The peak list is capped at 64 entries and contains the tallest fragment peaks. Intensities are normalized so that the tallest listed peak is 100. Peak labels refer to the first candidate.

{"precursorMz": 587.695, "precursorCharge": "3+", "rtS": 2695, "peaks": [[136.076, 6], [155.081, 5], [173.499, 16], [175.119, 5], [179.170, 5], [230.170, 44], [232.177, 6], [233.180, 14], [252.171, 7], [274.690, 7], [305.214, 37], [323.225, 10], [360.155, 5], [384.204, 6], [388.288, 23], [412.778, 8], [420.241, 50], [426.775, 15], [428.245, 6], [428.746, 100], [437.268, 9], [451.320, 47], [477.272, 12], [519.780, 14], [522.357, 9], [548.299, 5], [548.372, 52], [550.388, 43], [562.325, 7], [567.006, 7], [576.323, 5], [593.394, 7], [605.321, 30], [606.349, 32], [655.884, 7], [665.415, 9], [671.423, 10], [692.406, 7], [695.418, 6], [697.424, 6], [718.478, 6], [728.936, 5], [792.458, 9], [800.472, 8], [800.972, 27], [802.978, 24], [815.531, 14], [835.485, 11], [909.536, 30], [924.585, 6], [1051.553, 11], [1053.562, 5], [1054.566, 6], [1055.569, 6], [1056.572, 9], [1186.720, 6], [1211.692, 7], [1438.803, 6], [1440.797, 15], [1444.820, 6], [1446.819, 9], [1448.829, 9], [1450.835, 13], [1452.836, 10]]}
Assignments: y1 +K[TMTpro] (451.320), y2 +V (550.388), y3 +D (665.415), y5 +PF (909.536), y6^2 +K[TMTpro] (671.423), b1 +[TMTpro]-D (420.241), b2^2 +K[TMTpro] (426.775), b5 +PFD (1211.692), b5^2 (606.349), b6^2 +V (655.884), internal-PFD (360.155), internal-K[TMTpro]PFD (792.458), whole tag (305.214)
Best match: [TMTpro]-DK[TMTpro]PFDVK[TMTpro] - very high
Modifications: a TMTpro tag on the N-terminus, a TMTpro tag on K2 and a TMTpro tag on K7 | Molecular formula: C63[13C]21H136N12[15N]6O21 | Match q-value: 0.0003 | Measured neutral mass: 1760.063 Da

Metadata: This sample is of Rattus norvegicus origin. The sample: material: whole brain. Enzyme used for proteolysis: trypsin. Tandem mass spectra were obtained on Orbitrap Fusion by means of HCD fragmentation.